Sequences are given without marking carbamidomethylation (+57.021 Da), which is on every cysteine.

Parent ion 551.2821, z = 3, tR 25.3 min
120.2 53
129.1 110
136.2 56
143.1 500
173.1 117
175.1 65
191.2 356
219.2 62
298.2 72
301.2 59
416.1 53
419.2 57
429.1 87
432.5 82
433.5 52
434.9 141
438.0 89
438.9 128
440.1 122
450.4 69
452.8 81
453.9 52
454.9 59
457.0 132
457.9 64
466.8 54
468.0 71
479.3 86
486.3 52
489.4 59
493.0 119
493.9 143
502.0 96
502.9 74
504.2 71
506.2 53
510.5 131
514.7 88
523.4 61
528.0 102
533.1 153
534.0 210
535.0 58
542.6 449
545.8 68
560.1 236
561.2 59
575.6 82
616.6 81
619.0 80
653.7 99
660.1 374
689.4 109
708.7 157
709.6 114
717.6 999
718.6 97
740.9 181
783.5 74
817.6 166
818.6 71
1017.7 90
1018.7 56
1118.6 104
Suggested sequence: SMDSLTSIKEQREK, 99%
Molecular formula: C67H118N20O26S
Calculated monoisotopic mass: 1650.8247 Da
Precursor error: -0.1 ppm
Matched intensity: 40%
Backbone bonds with an ion: 7 of 13
Precursor neutral mass: 1650.824 Da
Peak annotations: 129.1 (y1-H2O), 191.2 (a2), 219.2 (b2), 457.0 (y7-H2O^2), 506.2 (a5), 534.0 (b5), 535.0 (b5 isotope), 560.1 (y9^2 or y4), 616.6 (y10^2), 660.1 (y11^2), 689.4 (y5), 717.6 (y12^2), 817.6 (y6), 818.6 (y6 isotope), 1017.7 (y8), 1018.7 (y8 isotope), 1118.6 (y9)

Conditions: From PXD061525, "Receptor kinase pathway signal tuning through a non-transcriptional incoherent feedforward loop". The sample was prepared from Arabidopsis thaliana. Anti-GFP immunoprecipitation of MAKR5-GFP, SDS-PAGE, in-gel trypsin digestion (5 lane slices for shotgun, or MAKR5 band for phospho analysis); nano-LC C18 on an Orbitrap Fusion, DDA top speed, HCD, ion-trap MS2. Conditions of this sample: treatment: CLE45 peptide; material: seedlings; dose: 20 nM; time: 2 h treatment; extract: anti-GFP immunoprecipitate, MAKR5 gel band 60-100 kDa. Digestion protease: trypsin. MS instrument: Orbitrap Fusion. Expect fragment mass errors of up to 0.5 m/z.